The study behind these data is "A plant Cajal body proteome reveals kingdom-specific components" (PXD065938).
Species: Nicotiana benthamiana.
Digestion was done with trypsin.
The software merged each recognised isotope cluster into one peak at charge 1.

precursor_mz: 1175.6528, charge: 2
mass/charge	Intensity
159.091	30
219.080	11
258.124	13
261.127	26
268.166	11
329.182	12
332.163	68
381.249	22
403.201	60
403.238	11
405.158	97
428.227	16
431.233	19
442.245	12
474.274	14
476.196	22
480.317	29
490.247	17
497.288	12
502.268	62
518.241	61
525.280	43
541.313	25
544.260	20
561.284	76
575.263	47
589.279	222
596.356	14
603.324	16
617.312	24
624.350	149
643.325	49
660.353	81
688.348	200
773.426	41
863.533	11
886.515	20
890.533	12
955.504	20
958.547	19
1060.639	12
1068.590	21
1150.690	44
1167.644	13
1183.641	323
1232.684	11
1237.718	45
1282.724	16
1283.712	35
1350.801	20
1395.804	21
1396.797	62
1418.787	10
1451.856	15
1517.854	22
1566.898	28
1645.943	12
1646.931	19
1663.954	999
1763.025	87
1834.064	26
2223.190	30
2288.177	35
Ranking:
1. WAM[Oxidation]LAVPGILVPEALGLGNWVK: secure
Molecular formula: C112H176N26O27S
Calculated monoisotopic mass: 2349.2919 Da
Intensity explained: 47%
Backbone bonds with an ion: 11 of 21
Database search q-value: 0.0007
Measured neutral mass: 2349.291 Da
Assignments:
- immonium W, 159.091
- b(2), 258.124
- internal AVP, 268.166
- internal AM[Oxidation]L, 332.163
- internal LAVP, 381.249
- internal AM[Oxidation]LA, 403.201
- b(3), 405.158
- internal M[Oxidation]LAV, 431.233
- internal PGILV, 480.317
- a(4), 490.247
- b(4), 518.241
- b(5)-CH4SO, 525.280
- a(5), 561.284
- b(5), 589.279
- y(5), 603.324
- b(6)-CH4SO, 624.350
- a(6), 660.353
- b(6), 688.348
- y(7), 773.426
- y(8), 886.515
- b(9), 955.504
- b(10), 1068.590
- y(11), 1183.641
- y(12), 1282.724
- y(13), 1395.804
- y(16)-NH3, 1645.943